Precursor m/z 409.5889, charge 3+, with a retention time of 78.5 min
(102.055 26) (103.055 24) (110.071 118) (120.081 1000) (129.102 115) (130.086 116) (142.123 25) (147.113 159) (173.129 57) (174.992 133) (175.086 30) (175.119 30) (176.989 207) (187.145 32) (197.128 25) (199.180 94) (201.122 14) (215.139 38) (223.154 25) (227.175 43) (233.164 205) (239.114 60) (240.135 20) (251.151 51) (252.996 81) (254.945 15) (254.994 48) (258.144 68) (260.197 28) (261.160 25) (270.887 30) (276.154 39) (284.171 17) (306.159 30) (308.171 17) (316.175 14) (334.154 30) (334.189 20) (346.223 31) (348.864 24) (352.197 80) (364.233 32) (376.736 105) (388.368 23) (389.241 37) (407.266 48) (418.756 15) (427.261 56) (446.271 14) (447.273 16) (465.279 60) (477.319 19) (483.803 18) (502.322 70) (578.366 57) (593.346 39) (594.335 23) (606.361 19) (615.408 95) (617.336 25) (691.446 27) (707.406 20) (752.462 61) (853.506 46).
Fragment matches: {"147.113": "y1", "276.154": "y2", "389.241": "y3", "502.322": "y4", "615.408": "y5", "752.462": "y6", "376.736": "y6^2+", "853.506": "y7", "427.261": "y7^2+", "483.803": "y8^2+", "261.160": "b2", "129.102": "y1-18", "130.086": "y1-17", "258.144": "y2-18", "594.335": "b5-18", "233.164": "a2", "187.145": "int. LT-28", "197.128": "int. LT-18", "199.180": "int. LL-28", "215.139": "int. LT", "223.154": "int. HL-28", "227.175": "int. LL", "239.114": "int. TH", "251.151": "int. HL", "334.189": "int. LTH-18", "352.197": "int. LTH", "364.233": "int. HLL", "465.279": "int. LLTH", "477.319": "int. HLLL", "102.055": "Imm-E", "110.071": "Imm-H", "120.081": "Imm-F"}
Likeliest peptide: FLLTHLLLEK
P(correct): 99%
Other possibilities: none
Modifications: none | Molecular formula: C60H99N13O14 | Precursor mass error: +1.2 ppm | Backbone bonds with an ion: 8 of 9 | Organism: Homo sapiens | Specificity: one end was not made by the enzyme

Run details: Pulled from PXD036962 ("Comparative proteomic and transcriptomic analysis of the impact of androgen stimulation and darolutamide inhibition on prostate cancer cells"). Species of origin: Homo sapiens. Protein digestion was performed with trypsin. Tandem mass spectra were obtained on Q Exactive Plus by means of HCD fragmentation.